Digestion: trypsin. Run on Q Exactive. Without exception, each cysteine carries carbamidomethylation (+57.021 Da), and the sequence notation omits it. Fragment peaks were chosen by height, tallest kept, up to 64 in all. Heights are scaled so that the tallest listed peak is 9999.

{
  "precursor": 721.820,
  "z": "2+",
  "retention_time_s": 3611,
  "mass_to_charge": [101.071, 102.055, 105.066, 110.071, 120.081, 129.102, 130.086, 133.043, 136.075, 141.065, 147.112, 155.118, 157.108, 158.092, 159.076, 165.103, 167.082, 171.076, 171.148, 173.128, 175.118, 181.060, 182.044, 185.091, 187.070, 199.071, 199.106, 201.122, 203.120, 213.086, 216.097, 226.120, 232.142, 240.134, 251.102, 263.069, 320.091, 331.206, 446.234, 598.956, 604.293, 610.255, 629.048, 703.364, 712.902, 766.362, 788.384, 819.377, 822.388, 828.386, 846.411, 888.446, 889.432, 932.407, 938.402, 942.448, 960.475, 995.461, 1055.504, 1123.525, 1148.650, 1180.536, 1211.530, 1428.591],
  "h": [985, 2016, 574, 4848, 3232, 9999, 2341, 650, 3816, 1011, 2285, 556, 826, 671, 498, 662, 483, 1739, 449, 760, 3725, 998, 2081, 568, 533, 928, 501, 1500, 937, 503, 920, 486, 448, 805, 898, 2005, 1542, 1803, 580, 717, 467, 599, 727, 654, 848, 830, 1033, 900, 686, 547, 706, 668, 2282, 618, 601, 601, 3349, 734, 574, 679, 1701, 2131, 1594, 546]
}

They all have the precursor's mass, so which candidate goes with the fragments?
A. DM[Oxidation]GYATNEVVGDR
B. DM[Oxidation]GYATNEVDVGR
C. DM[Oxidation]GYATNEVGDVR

B. How many b and y ions does each candidate match? 9 for A, 11 for B and 9 for C.

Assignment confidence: fairly confident, 90%
Fragment matches: 175.12 = y1, 232.14 = y2, 331.21 = y3, 446.23 = y4, 788.38 = y7, 889.43 = y8, 960.48 = y9, 1123.53 = y10, 1180.54 = y11, 263.07 = b2, 320.09 = b3, 157.11 = y1-H2O, 158.09 = y1-NH3, 942.45 = y9-H2O, 199.07 = b2-CH4SO, 102.06 = immonium E, 136.08 = immonium Y